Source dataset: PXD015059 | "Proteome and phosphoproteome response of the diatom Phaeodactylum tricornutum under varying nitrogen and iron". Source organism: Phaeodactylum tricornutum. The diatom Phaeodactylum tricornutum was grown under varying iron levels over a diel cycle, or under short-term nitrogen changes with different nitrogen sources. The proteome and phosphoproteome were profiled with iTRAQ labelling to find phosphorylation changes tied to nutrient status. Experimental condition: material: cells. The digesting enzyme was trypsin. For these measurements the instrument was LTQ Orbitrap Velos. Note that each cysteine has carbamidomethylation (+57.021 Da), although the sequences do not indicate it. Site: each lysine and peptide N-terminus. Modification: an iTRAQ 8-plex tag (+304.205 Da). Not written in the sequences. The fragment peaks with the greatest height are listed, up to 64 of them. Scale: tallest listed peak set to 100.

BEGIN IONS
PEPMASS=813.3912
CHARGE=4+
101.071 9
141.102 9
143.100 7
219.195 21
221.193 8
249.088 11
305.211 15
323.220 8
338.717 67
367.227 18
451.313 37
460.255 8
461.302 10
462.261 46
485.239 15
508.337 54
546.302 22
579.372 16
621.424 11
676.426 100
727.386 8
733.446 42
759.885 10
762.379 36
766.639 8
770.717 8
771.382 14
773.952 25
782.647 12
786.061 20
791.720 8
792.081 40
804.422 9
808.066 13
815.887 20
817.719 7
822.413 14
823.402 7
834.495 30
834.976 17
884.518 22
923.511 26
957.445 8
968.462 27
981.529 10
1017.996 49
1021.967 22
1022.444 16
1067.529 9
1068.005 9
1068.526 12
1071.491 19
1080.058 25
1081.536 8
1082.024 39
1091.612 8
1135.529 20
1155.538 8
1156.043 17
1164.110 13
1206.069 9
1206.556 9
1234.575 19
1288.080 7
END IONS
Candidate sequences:
  GVCSNFLCDTRP(+15.99)GEEVQM(+15.99)TGPAGK: toss-up
Neutral mass: 3249.536 Da
Fragment ions: 101.071 Imm-Q, 249.088 internal M(+15.99)T, 305.211 whole tag, 338.717 y4(2+), 367.227 y5(2+), 451.313 y1, 461.302 b2, 508.337 y2, 546.302 y8-18(2+), 579.372 y3, 676.426 y4, 733.446 y5, 762.379 y12(2+), 822.413 b5, 834.495 y6, 957.445 b14(2+), 981.529 y7, 1021.967 b15(2+), 1071.491 b16(2+), 1135.529 b17(2+), 1206.069 y19-18(2+), 1206.556 y19-17(2+), 1288.080 b20(2+)